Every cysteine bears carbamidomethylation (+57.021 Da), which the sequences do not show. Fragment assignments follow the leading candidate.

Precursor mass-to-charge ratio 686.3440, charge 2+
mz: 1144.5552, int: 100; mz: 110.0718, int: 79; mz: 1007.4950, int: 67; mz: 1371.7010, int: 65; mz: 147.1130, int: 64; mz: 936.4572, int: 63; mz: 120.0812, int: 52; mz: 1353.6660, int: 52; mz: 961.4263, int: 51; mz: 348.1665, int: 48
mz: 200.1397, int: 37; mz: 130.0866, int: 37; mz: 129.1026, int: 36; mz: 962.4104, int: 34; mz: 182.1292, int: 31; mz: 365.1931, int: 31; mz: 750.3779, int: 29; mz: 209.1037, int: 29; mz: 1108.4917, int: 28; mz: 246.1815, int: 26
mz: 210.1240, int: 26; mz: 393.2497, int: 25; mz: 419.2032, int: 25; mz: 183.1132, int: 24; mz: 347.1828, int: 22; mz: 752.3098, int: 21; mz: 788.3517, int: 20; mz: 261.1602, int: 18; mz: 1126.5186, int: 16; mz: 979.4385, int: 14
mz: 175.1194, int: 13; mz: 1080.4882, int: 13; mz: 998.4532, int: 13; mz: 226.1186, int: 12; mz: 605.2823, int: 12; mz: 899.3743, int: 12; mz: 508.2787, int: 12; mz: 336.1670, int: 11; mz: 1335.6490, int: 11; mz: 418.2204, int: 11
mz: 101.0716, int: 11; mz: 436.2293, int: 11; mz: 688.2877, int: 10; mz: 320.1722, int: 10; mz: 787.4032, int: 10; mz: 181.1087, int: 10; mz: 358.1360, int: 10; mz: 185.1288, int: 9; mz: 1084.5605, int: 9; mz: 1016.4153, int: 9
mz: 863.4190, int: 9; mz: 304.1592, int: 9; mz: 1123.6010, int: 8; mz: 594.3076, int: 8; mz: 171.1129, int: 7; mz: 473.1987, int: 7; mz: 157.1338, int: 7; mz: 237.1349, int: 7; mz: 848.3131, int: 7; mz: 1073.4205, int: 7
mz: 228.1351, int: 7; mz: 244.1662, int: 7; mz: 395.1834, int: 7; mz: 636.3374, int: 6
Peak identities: [(147.1130, "y1 +K"), (246.1815, "y2 +V"), (393.2497, "y3 +F"), (508.2787, "y4 +D"), (636.3374, "y5 +Q"), (750.3779, "y6 +N"), (936.4572, "y7 +W"), (1007.4950, "y8 +A"), (1144.5552, "y9 +H"), (228.1351, "b2 +QV"), (365.1931, "b3 +H"), (436.2293, "b4 +A"), (979.4385, "b8"), (129.1026, "y1-H2O"), (130.0866, "y1-NH3"), (210.1240, "b2-H2O"), (347.1828, "b3-H2O"), (348.1665, "b3-NH3"), (418.2204, "b4-H2O"), (419.2032, "b4-NH3"), (605.2823, "b5-NH3"), (961.4263, "b8-H2O"), (962.4104, "b8-NH3"), (1108.4917, "b9-H2O"), (101.0716, "a1"), (200.1397, "a2"), (181.1087, "HA-CO internal"), (209.1037, "HA internal"), (237.1349, "VH internal"), (358.1360, "NQD internal"), (395.1834, "HAW internal"), (110.0718, "imm H"), (120.0812, "imm F")]
Candidates:
- QVHAWNQDFVK [0.99]
Modified residues: none
Elemental formula: C63H90N18O17
Monoisotopic mass: 1370.6731 Da
Backbone bonds with an ion: 9 of 10
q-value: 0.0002
Protein match: Phospho-2-dehydro-3-deoxyheptonate aldolase (aroH2, A0ABY3Z8L0)
Protein's organism: Streptomyces rimosus
Neutral mass: 1370.673 Da

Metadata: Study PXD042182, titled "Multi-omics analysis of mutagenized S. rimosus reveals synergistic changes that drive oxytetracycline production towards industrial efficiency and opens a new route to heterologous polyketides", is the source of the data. The sample was sourced from Streptomyces rimosus subsp. rimosus. Peptides were generated by digestion with trypsin. Instrument: Q Exactive HF. Fragments with a clear isotope pattern were recalculated as singly charged ions.